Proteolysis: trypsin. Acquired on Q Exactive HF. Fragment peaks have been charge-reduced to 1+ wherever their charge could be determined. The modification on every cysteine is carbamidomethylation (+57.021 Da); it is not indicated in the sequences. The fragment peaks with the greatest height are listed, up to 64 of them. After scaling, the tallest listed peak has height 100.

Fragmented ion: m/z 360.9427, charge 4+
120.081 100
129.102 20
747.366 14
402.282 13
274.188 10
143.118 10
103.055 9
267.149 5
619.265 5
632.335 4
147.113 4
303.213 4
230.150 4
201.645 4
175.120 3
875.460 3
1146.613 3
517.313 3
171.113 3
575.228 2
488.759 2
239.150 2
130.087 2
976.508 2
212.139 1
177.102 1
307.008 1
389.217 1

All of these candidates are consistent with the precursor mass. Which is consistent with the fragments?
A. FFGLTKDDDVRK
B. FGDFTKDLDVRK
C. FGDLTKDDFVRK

Candidate A, FFGLTKDDDVRK. Match counts for b and y ions: 11 for A, 5 for B and 4 for C.

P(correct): 0.99
Ions assigned: 120.081 imm F | 129.102 y1-H2O | 747.366 y6 | 402.282 y3 | 143.118 GL-CO internal | 267.149 a2 | 632.335 y5 | 147.113 y1 | 303.213 y2 | 230.150 TK internal | 201.645 y3^2 | 875.460 y7 | 1146.613 y10 | 517.313 y4 | 171.113 GL internal | 488.759 y8^2 | 130.087 y1-NH3 | 976.508 y8 | 212.139 TK-H2O internal